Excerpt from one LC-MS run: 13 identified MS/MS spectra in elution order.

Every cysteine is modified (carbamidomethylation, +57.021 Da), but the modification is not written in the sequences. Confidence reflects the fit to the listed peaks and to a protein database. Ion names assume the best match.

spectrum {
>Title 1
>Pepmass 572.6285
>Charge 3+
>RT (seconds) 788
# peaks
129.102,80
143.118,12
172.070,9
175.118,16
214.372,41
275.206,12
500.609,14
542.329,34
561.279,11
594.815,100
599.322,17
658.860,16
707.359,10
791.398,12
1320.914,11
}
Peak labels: 172.07 b2 | 175.12 y1 | 594.82 y11++ | 599.32 y6 | 658.86 y12++ | 707.36 b14++
Peptide: GNNNKGQFTRPAGAQR
Match confidence: strong, 90%

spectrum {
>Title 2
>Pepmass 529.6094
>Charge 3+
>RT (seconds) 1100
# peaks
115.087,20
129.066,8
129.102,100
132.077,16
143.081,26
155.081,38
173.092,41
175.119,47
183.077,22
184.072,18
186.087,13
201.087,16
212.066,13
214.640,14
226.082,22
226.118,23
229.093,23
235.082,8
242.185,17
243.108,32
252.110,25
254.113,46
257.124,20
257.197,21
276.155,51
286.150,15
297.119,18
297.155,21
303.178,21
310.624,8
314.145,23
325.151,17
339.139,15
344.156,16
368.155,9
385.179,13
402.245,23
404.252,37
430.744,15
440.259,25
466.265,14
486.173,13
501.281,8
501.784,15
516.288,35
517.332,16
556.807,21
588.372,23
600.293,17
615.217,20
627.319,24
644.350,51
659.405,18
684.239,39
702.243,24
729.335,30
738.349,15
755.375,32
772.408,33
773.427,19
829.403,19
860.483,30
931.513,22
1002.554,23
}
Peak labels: 173.09 a2 | 183.08 b2-H2O | 201.09 b2 | 254.11 b3-H2O | 257.12 internal AAN | 276.16 y2 | 314.15 internal ANQ | 325.15 b4-H2O | 344.16 internal AASN | 404.25 y3 | 430.74 y8++ | 466.27 y9++ | 501.78 y10++ | 517.33 y4 | 556.81 y11-H2O++ | 588.37 y5 | 659.41 y6 | 860.48 y8 | 931.51 y9 | 1002.55 y10
Peptide: EAAANQAASNAAIKKE
Match confidence: very strong, 99%
Another precursor seems to contribute: NHSM[Oxidation]ESLQQNVQR/3 at m/z 529.58, with 175.12 y1 | 252.11 b2 | 303.18 y2 | 339.14 b3 | 402.25 y3 | 486.17 b4 | 516.29 y4 | 615.22 b5 | 644.35 y5 | 772.41 y6

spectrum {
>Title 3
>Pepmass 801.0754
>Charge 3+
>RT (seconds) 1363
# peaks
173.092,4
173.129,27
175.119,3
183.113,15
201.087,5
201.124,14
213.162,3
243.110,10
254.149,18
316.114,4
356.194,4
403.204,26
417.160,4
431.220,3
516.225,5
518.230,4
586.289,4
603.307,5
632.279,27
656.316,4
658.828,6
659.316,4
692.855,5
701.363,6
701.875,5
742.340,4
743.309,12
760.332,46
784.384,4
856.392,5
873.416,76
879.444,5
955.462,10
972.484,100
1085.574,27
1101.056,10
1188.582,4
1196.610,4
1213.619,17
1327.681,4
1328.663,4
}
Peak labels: 173.09 internal TA | 173.13 a2 | 175.12 y1 | 183.11 b2-H2O | 201.09 internal AE | 201.12 b2 | 243.11 internal NQ | 254.15 b3-H2O | 316.11 internal AED | 356.19 internal NQI | 403.20 y3 | 417.16 internal TAED | 516.23 b5 | 518.23 y4 | 586.29 b12-NH3++ | 632.28 y5 | 658.83 b13++ | 743.31 y6-NH3 | 760.33 y6 | 784.38 b8-H2O | 856.39 y7-NH3 | 873.42 y7 | 879.44 y16++ | 955.46 y8-NH3 | 972.48 y8 | 1085.57 y9 | 1101.06 y20++ | 1188.58 b12 | 1196.61 y10-NH3 | 1213.62 y10 | 1327.68 y11
Peptide: VTAEDKGTGSKNQIVIQNDNNR
Match confidence: very strong, 99%

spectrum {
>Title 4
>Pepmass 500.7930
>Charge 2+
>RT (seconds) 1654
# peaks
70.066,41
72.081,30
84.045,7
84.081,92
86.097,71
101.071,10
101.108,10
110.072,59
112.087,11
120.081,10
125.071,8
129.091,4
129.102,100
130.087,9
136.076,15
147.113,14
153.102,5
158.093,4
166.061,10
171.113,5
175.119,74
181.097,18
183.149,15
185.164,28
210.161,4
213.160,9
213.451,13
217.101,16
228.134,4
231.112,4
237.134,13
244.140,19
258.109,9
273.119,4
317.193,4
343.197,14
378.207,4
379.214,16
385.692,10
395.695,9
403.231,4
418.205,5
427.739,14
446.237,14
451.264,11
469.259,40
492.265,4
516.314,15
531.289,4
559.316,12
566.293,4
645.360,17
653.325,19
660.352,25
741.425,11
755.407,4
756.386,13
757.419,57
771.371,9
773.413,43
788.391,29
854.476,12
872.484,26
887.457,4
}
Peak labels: 72.08 Imm-V | 84.05 Imm-E-H2O | 84.08 Imm-K-NH3 | 86.10 Imm-L/I | 101.07 Imm-Q | 101.11 a1 | 112.09 Imm-R-NH3 | 158.09 y1-NH3 | 175.12 y1 | 210.16 b2-H2O | 273.12 y2-NH3 | 378.21 y6-H2O++ | 403.23 y3 | 427.74 y7-H2O++ | 516.31 y4 | 645.36 y5 | 755.41 y6-H2O | 756.39 y6-NH3 | 773.41 y6 | 854.48 y7-H2O | 872.48 y7
Peptide: KVQELLDR
Match confidence: very strong, 99%
Another precursor seems to contribute: M[Oxidation]PPTIEAAR/2 at m/z 501.26, with 317.19 y3 | 446.24 y4 | 559.32 y5 | 757.42 y7

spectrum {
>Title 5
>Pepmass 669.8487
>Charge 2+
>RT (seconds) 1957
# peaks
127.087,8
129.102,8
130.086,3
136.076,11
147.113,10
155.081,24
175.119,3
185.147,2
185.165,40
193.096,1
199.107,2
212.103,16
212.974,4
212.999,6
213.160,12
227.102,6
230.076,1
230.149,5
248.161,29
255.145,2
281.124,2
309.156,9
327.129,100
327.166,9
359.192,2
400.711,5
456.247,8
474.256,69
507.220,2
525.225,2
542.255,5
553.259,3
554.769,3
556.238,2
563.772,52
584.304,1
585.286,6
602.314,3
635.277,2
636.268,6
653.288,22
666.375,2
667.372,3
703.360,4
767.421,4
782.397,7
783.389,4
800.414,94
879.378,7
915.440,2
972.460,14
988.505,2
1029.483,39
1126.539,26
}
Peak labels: 127.09 internal PG-CO | 129.10 y1-H2O | 130.09 y1-NH3 | 147.11 y1 | 155.08 internal PG | 185.17 a2 | 199.11 internal PT | 212.10 internal PGG | 213.16 b2 | 227.10 internal PE | 230.08 internal GGD | 230.15 y2-H2O | 248.16 y2 | 309.16 internal PTQ-H2O | 327.13 internal PGGD | 327.17 internal PTQ | 359.19 y3-H2O | 400.71 y7++ | 456.25 y4-H2O | 474.26 y4 | 553.26 internal PTQPE | 554.77 y11-H2O++ | 563.77 y11++ | 584.30 y5-H2O | 585.29 y5-NH3 | 602.31 y5 | 703.36 y6 | 782.40 y7-H2O | 783.39 y7-NH3 | 800.41 y7 | 915.44 y8 | 972.46 y9 | 1029.48 y10 | 1126.54 y11
Peptide: VLPGGDPTQPETK
Match confidence: very strong, 99%

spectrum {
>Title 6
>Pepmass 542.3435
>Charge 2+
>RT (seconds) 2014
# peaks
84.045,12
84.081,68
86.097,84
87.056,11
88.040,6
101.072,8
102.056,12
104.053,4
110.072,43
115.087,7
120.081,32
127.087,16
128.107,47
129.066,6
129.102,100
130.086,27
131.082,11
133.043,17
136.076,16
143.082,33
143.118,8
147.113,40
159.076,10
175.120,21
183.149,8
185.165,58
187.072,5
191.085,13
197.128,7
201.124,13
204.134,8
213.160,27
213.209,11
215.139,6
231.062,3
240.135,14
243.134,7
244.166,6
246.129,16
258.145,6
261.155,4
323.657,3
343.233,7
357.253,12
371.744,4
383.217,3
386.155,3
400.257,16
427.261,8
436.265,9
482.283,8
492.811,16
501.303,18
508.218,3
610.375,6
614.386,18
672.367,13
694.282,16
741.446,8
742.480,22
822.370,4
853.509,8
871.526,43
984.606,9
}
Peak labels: 84.05 Imm-E-H2O | 84.08 Imm-K-NH3 | 86.10 Imm-L/I | 102.06 Imm-E | 129.10 y1-H2O | 130.09 y1-NH3 | 147.11 y1 | 185.17 a2 | 213.16 b2 | 343.23 y3 | 371.74 y7++ | 400.26 y4 | 427.26 y8-H2O++ | 436.27 y8++ | 492.81 y9++ | 501.30 y5 | 614.39 y6 | 741.45 b7 | 742.48 y7 | 853.51 y8-H2O | 871.53 y8 | 984.61 y9
Peptide: VLEKLTGPVK
Match confidence: very strong, 99%

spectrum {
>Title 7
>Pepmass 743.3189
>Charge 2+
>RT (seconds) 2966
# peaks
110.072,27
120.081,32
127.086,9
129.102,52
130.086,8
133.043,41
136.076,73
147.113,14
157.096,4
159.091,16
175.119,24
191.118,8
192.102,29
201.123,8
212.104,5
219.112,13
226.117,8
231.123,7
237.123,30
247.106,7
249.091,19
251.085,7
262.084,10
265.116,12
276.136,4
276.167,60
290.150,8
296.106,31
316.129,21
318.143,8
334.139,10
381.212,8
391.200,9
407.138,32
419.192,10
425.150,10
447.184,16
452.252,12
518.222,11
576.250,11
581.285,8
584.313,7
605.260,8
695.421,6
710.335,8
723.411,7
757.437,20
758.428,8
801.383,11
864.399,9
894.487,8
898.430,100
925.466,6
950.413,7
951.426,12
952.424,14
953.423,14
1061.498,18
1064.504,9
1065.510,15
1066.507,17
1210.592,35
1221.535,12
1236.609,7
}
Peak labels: 120.08 Imm-F | 129.10 y1-H2O | 130.09 y1-NH3 | 133.04 Imm-C(cam) | 136.08 Imm-Y | 147.11 y1 | 237.12 a2 | 247.11 b2-H2O | 265.12 b2 | 318.14 internal YPG | 381.21 y3 | 407.14 b3-H2O | 425.15 b3 | 447.18 internal PGYE | 452.25 y4 | 518.22 internal PGYEA | 581.29 y5 | 605.26 internal PGYEAS | 801.38 y7 | 898.43 y8 | 1061.50 y9 | 1221.54 y10
Peptide: YTCYPGYEASFK
Match confidence: very strong, 99%

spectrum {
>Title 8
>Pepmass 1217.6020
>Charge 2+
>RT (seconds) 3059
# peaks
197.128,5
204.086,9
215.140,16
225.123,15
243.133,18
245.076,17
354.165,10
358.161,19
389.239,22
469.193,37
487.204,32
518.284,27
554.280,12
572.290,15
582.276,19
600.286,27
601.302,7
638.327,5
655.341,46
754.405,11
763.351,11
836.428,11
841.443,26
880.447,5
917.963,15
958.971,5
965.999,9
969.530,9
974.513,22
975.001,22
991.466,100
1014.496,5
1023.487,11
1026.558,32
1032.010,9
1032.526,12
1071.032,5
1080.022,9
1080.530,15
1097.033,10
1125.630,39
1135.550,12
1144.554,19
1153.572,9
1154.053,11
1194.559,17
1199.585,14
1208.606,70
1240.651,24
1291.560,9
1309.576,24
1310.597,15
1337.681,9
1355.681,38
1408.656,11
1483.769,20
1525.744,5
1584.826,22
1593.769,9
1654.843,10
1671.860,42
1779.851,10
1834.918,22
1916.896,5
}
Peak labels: 215.14 a2 | 225.12 b2-H2O | 243.13 b2 | 245.08 internal ED | 354.17 b3-H2O | 358.16 internal LED | 389.24 y3 | 469.19 b4-H2O | 487.20 b4 | 518.28 y4 | 572.29 a5 | 582.28 b5-H2O | 600.29 b5 | 655.34 y5 | 754.41 y6 | 763.35 b6 | 836.43 y15++ | 841.44 y7 | 917.96 y16++ | 958.97 b17++ | 966.00 y17-NH3++ | 969.53 y8 | 974.51 y17++ | 1014.50 b18-H2O++ | 1023.49 b18++ | 1026.56 y9 | 1032.01 y18++ | 1071.03 b19-H2O++ | 1080.02 b19++ | 1080.53 b19++ M+1 | 1125.63 y10 | 1135.55 b20-H2O++ | 1144.55 b20++ | 1194.56 b10 | 1208.61 p-H2O++ | 1240.65 y11 | 1291.56 b11-H2O | 1309.58 b11 | 1337.68 y12-H2O | 1355.68 y12 | 1408.66 b12 | 1483.77 y13 | 1584.83 y14 | 1593.77 b14 | 1654.84 y15-NH3 | 1671.86 y15 | 1779.85 b16 | 1834.92 y16 | 1916.90 b17
Peptide: ELEDLYSTKDDVGKSVHELEK
Match confidence: very strong, 99%

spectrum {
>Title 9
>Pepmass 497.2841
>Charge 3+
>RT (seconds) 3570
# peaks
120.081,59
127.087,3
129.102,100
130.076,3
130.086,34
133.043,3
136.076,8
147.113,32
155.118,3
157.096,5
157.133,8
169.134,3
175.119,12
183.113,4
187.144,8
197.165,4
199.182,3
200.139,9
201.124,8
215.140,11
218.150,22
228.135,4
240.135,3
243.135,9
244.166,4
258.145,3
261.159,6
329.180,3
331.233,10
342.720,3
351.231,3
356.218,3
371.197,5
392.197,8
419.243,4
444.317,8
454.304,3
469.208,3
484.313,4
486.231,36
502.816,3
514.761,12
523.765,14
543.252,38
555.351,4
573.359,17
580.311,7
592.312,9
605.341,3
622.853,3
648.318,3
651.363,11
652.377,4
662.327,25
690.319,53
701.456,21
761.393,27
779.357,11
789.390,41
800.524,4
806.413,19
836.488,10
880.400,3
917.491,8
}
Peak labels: 120.08 b2-NH3++ | 129.10 y1-H2O | 130.09 y1-NH3 | 147.11 y1 | 200.14 y2-H2O | 201.12 y2-NH3 | 218.15 y2 | 240.14 internal KE-H2O | 243.14 internal EL | 258.15 internal KE | 331.23 y3 | 342.72 y6-NH3++ | 351.23 y6++ | 356.22 internal ELL | 444.32 y4 | 469.21 b4-NH3 | 484.31 internal KELL | 486.23 b4 | 502.82 y9++ | 514.76 b9-H2O++ | 523.77 b9++ | 543.25 b5 | 555.35 y5-H2O | 573.36 y5 | 580.31 b10++ | 662.33 a6 | 690.32 b6 | 701.46 y6 | 761.39 a7 | 789.39 b7 | 800.52 y7 | 917.49 b8
Peptide: RVDDGFVKELLAK
Match confidence: very strong, 99%
Another precursor seems to contribute: LTMNDLMR/2 at m/z 497.25, with 175.12 y1 | 215.14 b2 | 419.24 y3 | 648.32 y5 | 779.36 y6 | 880.40 y7

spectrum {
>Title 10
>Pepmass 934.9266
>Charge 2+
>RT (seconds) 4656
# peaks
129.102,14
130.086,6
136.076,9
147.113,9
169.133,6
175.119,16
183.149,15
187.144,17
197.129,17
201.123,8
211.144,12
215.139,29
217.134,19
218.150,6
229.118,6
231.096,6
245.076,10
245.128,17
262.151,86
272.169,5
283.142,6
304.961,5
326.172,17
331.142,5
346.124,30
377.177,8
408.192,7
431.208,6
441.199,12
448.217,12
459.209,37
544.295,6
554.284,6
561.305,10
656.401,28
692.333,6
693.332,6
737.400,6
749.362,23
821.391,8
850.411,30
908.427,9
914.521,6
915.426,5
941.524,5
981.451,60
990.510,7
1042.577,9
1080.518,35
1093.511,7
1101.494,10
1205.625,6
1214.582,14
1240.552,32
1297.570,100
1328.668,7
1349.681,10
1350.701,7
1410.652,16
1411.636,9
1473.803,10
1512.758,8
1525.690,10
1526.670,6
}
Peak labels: 175.12 y1 | 187.14 a2 | 197.13 b2-H2O | 201.12 internal DI-CO | 215.14 b2 | 229.12 internal DI | 231.10 internal TE | 245.08 internal ED | 245.13 y2-NH3 | 262.15 y2 | 326.17 b3-H2O | 331.14 internal IGC | 346.12 internal TED | 377.18 y3 | 441.20 b4-H2O | 448.22 y4 | 459.21 b4 | 554.28 b5-H2O | 561.31 y5 | 692.33 y6 | 749.36 y7 | 850.41 y8 | 981.45 y9 | 1080.52 y10 | 1240.55 y11 | 1297.57 y12 | 1410.65 y13 | 1525.69 y14
Peptide: LTEDIGCVMTGMIADSR
Match confidence: strong, 90%

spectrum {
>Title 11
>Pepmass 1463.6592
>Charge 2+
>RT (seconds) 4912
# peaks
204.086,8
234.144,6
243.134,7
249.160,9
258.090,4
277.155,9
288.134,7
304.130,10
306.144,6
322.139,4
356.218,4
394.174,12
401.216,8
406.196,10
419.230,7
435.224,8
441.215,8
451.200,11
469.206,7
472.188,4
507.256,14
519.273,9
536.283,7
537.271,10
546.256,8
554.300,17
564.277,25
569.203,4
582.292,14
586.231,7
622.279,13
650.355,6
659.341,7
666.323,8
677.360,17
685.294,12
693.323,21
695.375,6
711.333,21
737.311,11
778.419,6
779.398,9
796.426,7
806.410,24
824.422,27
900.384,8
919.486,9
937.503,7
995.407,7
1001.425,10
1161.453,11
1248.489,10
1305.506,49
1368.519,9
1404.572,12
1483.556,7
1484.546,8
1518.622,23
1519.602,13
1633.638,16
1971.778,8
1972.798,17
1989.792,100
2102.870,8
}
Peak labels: 234.14 y2 | 243.13 internal IE | 249.16 internal YI-CO | 258.09 internal PC | 277.16 internal YI | 288.13 internal FGT-H2O | 304.13 internal GTY-H2O | 306.14 internal FGT | 322.14 internal GTY | 356.22 internal IEI | 394.17 y3 | 401.22 b4-H2O | 406.20 internal YIE | 419.23 b4 | 435.22 internal GTYI | 469.21 internal FGTY | 472.19 internal PCVD | 507.26 y4 | 554.30 a5 | 564.28 b5-H2O | 582.29 b5 | 586.23 internal PCVDN | 622.28 y5 | 677.36 b6-H2O | 685.29 internal PCVDNV | 695.38 b6 | 737.31 y6 | 796.43 a7 | 806.41 b7-H2O | 824.42 b7 | 900.38 y7 | 919.49 b8-H2O | 937.50 b8 | 995.41 y17++ | 1001.43 y8 | 1161.45 y9 | 1248.49 y10 | 1305.51 y11 | 1404.57 y12 | 1518.62 y13 | 1633.64 y14 | 1971.78 y17-H2O | 1972.80 y17-NH3 | 1989.79 y17 | 2102.87 y18
Peptide: IFGTYIEIPCVDNVGSCTYDDLCSK
Match confidence: strong, 90%

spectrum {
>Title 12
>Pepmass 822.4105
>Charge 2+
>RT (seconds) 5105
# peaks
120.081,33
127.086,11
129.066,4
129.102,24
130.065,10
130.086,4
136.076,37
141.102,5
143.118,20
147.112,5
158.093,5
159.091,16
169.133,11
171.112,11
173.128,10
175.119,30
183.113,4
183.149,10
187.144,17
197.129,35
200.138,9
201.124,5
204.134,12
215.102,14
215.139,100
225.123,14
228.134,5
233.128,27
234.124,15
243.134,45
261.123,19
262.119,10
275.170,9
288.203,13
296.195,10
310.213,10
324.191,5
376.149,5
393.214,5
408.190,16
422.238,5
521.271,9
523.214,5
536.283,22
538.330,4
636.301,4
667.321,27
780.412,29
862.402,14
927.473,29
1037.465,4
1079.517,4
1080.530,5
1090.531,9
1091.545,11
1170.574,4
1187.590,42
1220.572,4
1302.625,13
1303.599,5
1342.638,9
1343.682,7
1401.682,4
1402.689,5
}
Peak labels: 120.08 Imm-F | 129.07 internal AG | 129.10 y1-H2O | 130.09 y1-NH3 | 136.08 Imm-Y | 147.11 y1 | 204.13 y2 | 215.10 internal VD | 215.14 a2 | 225.12 b2-H2O | 233.13 internal PY-CO | 234.12 internal NF-CO | 243.13 b2 | 261.12 internal PY | 262.12 internal NF | 275.17 y3 | 324.19 b3-H2O | 376.15 internal DPY | 408.19 internal PYF | 422.24 y4 | 521.27 internal PYFL | 523.21 internal DPYF | 536.28 y5 | 667.32 y6 | 780.41 y7 | 927.47 y8 | 1090.53 y9 | 1170.57 y10-NH3 | 1187.59 y10 | 1302.63 y11 | 1401.68 y12 | 1402.69 y12 M+1
Peptide: ELVDPYFLMNFAGK
Match confidence: very strong, 99%

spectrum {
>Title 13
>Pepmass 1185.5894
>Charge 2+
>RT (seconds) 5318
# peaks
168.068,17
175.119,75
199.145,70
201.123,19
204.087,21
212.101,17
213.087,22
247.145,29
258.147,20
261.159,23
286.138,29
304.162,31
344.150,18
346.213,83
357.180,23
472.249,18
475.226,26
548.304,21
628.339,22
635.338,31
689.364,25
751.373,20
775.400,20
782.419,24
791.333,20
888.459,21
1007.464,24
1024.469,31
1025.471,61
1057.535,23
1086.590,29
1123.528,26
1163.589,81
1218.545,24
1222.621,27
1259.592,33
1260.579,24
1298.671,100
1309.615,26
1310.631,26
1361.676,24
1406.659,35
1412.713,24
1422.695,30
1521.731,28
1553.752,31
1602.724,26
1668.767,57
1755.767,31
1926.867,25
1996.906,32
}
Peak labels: 199.15 b2 | 258.15 y2-NH3 | 346.21 b3 | 548.30 y5 | 635.34 y6 | 1057.54 y9 | 1259.59 y11 | 1406.66 y12 | 1553.75 y13 | 1668.77 y14
Peptide: VVFVGSIDFFSDQFFSSSVQK
Match confidence: very strong, 99%

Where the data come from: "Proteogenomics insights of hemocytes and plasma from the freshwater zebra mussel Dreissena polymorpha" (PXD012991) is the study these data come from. The sample was sourced from Dreissena polymorpha. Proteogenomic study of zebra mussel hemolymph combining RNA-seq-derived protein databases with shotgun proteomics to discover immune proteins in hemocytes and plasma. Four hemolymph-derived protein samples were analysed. Cleavage enzyme: trypsin. Which instrument? Q Exactive.